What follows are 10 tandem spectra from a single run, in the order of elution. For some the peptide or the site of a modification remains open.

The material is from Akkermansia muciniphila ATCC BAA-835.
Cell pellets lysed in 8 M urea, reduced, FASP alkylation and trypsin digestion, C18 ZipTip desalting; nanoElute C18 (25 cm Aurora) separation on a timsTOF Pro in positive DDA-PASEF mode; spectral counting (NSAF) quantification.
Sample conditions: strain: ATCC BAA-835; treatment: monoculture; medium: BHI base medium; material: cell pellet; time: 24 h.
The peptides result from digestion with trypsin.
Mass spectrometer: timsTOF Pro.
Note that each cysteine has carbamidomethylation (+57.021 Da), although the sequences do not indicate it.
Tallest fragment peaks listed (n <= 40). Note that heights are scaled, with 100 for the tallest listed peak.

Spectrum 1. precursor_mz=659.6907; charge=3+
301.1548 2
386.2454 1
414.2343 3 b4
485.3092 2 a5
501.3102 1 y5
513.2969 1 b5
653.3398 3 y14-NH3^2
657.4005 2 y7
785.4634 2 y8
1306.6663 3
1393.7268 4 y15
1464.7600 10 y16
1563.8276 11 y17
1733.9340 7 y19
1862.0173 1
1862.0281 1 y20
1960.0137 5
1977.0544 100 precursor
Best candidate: DKGIVAASAGNHAQGVALAAR 90%
Modified residues: none; Elemental formula: C83H141N29O27; Precursor error: -2.5 ppm; Organism: Akkermansia muciniphila; Stretches of unproven order: G3-I4, A7-A13, G15-V16, A17-R21

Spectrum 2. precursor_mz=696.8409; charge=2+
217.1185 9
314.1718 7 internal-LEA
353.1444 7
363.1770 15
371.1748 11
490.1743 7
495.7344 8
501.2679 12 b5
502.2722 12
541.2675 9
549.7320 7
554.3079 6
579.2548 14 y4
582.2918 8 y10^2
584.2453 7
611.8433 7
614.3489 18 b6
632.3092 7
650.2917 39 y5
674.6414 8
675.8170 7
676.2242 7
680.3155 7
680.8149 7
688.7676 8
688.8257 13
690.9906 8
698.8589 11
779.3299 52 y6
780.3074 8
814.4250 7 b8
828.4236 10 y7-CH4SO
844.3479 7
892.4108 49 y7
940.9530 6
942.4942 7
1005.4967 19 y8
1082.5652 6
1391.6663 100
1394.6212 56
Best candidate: TQSALLEAM(+15.99)QER 99%
Modified residues: oxidation on M9; Elemental formula: C56H97N17O22S; Precursor error: -3.0 ppm; Stretches of unproven order: T1-Q2, S3-A4, M9-R12

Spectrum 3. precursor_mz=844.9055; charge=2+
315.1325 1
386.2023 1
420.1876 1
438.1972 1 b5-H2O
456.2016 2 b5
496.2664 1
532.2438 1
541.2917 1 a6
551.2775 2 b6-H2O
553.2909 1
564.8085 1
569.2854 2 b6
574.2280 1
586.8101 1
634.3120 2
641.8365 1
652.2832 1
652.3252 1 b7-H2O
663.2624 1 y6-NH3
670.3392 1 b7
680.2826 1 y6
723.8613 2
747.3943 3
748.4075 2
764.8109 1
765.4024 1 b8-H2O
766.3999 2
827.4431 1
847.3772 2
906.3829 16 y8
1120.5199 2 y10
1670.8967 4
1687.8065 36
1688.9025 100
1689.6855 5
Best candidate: EPASAITLPEGTMEDK 90%
Modified residues: none; Elemental formula: C71H117N17O28S; Precursor error: -0.6 ppm; Organism: Akkermansia muciniphila; Stretches of unproven order: E1-A5, P9-E10, G11-K16

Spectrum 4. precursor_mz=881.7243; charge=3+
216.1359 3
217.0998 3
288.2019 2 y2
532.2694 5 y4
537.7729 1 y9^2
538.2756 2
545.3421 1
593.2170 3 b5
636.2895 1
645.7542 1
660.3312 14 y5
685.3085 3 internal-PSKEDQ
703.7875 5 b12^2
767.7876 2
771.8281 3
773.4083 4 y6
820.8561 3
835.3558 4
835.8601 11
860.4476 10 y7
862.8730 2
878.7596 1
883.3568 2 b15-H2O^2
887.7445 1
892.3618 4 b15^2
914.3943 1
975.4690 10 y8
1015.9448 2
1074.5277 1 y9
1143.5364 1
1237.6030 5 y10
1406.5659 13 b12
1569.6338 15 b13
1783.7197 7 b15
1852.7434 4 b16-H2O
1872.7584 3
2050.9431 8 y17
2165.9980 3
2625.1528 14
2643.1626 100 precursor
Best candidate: FDDTNPSKEDQEYVDSIQEDIR 90%
Modified residues: none; Elemental formula: C111H167N29O46; Precursor error: -4.1 ppm; Organism: Akkermansia muciniphila; Stretches of unproven order: F1-N5, P6-E12, E19-D20, I21-R22

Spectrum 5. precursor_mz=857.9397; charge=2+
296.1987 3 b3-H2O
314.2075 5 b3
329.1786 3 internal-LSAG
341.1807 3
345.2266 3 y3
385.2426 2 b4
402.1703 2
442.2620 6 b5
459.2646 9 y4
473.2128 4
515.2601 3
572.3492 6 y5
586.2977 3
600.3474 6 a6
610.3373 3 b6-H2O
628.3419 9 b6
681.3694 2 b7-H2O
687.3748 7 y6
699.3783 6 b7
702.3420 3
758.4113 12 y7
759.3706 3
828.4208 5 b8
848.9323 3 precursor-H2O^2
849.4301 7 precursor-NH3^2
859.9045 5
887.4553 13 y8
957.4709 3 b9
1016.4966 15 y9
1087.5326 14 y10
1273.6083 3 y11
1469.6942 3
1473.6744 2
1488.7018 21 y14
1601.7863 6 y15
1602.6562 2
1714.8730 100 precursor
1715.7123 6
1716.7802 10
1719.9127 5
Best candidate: ILSAGWAEEADINGLR 99%
Modified residues: none; Elemental formula: C75H119N21O25; Precursor error: -2.2 ppm; Organism: Akkermansia muciniphila; Stretches of unproven order: G14-R16

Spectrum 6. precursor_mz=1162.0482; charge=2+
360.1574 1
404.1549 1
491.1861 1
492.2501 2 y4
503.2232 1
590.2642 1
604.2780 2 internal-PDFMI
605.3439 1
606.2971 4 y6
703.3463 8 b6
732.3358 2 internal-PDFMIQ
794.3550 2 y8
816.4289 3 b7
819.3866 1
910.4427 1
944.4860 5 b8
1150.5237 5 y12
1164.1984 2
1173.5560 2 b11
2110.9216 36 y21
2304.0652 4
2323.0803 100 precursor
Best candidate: VIPDFMIQGGDPTGTGMGGPGYR 90%
Modified residues: none; Elemental formula: C101H155N27O32S2; Precursor error: +2.0 ppm; Organism: Akkermansia muciniphila; Stretches of unproven order: V1-I2, P3-M6, G9-D11, P12-T15, G16-M17, P20-R23

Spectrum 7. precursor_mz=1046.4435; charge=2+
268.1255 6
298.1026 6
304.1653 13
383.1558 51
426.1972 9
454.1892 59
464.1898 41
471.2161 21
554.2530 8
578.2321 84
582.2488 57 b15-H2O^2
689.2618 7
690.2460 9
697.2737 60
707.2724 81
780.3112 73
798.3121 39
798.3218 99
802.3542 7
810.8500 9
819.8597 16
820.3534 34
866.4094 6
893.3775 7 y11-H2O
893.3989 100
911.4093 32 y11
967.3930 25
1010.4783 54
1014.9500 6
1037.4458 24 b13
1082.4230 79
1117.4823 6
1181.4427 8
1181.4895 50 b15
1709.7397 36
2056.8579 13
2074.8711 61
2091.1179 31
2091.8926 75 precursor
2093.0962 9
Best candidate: GSRGGSGGSYGGGGSGGGYGGGSGSR 60%

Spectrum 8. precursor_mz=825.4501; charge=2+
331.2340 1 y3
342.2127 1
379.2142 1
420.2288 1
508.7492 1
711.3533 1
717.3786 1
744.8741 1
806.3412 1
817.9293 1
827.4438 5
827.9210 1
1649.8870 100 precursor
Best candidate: KTFSPQEIASMVLAK 60%

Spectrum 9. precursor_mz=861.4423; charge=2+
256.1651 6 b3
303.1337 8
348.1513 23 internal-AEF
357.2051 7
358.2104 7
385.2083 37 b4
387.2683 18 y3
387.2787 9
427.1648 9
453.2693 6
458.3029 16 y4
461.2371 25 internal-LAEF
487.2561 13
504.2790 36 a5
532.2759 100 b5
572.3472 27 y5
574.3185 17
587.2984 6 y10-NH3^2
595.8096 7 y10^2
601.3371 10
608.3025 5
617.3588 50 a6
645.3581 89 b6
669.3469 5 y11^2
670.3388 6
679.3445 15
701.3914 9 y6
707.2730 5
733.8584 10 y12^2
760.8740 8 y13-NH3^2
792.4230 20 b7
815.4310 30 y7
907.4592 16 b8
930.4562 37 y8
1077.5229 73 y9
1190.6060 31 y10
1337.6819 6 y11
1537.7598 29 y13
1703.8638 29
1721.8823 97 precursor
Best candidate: ALAEFLFDNENAIVR 99%
Modified residues: none; Elemental formula: C78H120N20O24; Precursor error: -4.9 ppm; Organism: Akkermansia muciniphila; Stretches of unproven order: A1-L2, I13-R15

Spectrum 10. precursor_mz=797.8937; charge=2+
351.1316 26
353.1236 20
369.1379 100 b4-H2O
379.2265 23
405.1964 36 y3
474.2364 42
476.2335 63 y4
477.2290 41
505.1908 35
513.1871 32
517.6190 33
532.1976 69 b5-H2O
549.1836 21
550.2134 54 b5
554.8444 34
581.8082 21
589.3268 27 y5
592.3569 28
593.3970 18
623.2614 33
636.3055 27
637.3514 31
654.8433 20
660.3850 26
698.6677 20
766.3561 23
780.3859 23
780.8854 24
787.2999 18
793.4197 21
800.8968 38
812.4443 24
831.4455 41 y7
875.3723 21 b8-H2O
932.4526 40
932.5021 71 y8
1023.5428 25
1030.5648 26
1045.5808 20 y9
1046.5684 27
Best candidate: (-17.03)-QSTSYITELLAEEK 90%
Modified residues: cyclisation to pyroglutamate on the N-terminus; Elemental formula: C70H111N15O27; Precursor error: -2.8 ppm; Organism: Akkermansia muciniphila; Stretches of unproven order: Q1-Y5, E8-L9, E12-K14